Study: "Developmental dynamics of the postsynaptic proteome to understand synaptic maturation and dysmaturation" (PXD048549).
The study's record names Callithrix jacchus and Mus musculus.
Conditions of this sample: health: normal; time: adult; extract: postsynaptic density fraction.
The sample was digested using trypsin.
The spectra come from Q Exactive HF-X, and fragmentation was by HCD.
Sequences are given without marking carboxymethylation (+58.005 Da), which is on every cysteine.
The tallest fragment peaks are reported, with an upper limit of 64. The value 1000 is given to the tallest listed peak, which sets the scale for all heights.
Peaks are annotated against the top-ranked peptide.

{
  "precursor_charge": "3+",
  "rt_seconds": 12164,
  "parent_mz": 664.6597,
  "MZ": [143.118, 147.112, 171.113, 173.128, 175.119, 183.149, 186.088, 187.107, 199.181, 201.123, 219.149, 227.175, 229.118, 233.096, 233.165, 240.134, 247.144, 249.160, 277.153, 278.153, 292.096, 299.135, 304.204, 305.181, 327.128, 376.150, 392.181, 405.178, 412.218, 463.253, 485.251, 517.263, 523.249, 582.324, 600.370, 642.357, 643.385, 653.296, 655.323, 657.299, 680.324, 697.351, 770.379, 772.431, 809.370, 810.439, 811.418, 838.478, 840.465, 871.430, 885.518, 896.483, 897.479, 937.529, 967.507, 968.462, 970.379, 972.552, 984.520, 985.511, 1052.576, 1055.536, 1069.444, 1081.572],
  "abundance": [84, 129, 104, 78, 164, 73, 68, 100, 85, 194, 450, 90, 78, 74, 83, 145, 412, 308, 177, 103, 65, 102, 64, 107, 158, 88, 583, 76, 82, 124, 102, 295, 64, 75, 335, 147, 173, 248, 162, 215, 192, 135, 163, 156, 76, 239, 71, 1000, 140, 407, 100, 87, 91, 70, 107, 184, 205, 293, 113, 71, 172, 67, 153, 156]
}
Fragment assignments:
mz,ion
147.112,y1
305.181,y3
517.263,y5
680.324,y6
809.370,y7
970.379,y8
1069.444,y9
229.118,b2
697.351,b6
810.439,b7
201.123,a2
Best match: DIKPENLLVCEYPDGTK [0.99]
Mods: only the fixed ones
Formula: C87H138N20O31S
Error: +0.8 ppm
Explained intensity: 17%
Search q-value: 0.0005
Order not fixed by the main ion series: D1-I2, K3-N6, P13-D14, G15-T16
Apparently also in the isolation window: QGSAITLGDFYR (2+, m/z 664.34): y1 175.119, b2 186.088, y3 485.251, y5 657.299, y6 770.379, y7 871.430, y8 984.520